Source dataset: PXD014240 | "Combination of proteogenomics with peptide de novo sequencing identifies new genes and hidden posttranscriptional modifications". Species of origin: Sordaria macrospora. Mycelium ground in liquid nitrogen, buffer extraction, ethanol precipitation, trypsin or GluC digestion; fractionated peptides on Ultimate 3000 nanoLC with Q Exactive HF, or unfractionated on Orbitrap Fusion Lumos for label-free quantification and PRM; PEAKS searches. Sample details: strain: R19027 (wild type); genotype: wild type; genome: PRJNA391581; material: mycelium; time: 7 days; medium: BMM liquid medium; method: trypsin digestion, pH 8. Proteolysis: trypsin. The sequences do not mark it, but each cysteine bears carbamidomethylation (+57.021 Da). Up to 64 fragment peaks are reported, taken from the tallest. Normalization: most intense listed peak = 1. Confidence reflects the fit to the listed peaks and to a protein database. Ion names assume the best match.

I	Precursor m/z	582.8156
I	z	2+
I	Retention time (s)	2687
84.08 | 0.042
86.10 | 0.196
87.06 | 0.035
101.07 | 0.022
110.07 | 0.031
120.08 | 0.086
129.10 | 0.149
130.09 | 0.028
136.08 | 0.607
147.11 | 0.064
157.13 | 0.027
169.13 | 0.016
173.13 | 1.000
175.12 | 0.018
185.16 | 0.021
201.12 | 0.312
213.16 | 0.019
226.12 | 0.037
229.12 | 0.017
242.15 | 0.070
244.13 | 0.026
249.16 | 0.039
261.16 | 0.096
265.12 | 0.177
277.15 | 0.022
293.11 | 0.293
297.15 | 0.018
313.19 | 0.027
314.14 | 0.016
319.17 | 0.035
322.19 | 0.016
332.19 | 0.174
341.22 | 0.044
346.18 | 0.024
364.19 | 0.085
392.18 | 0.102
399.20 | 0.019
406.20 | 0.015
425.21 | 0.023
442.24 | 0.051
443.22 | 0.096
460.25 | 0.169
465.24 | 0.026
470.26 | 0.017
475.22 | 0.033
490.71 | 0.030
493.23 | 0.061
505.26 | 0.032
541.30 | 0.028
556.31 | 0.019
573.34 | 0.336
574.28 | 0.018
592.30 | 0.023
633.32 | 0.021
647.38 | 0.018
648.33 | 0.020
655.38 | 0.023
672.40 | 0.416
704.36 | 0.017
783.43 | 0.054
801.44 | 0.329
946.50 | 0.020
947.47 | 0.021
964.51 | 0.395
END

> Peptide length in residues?
Residues: 10.

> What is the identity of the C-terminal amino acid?
It is lysine (K).

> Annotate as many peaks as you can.
147.11 is y1+ +K | 261.16 is y2+ +N | 332.19 is y3+ +A | 460.25 is y4+ +Q | 573.34 is y5+ +L | 672.40 is y6+ +V | 801.44 is y7+ +E | 964.51 is y8+ +Y | 201.12 is b2+ +SL | 364.19 is b3+ +Y | 493.23 is b4+ +E | 592.30 is b5+ +V | 129.10 is y1-H2O+ | 130.09 is y1-NH3+ | 244.13 is y2-NH3+ | 442.24 is y4-H2O+ | 443.22 is y4-NH3+ | 556.31 is y5-NH3+ | 655.38 is y6-NH3+ | 783.43 is y7-H2O+ | 946.50 is y8-H2O+ | 947.47 is y8-NH3+ | 346.18 is b3-H2O+ | 475.22 is b4-H2O+ | 173.13 is a2+ | 465.24 is a4+ | 185.16 is int. VL-CO | 213.16 is int. VL | 229.12 is int. EV | 242.15 is int. LQ | 249.16 is int. LY-CO | 265.12 is int. YE-CO | 277.15 is int. LY | 293.11 is int. YE | 313.19 is int. LQA | 314.14 is int. QAN | 341.22 is int. VLQ | 392.18 is int. YEV | 406.20 is int. LYE | 470.26 is int. EVLQ | 505.26 is int. LYEV | 84.08 is K-NH3 immonium | 86.10 is L/I immonium | 87.06 is N immonium | 101.07 is Q immonium | 136.08 is Y immonium

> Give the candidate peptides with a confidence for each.
SLYEVLQANK (prob. 0.99)

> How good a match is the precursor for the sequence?
Against the calculated m/z of 582.8166, the error is -1.7 ppm.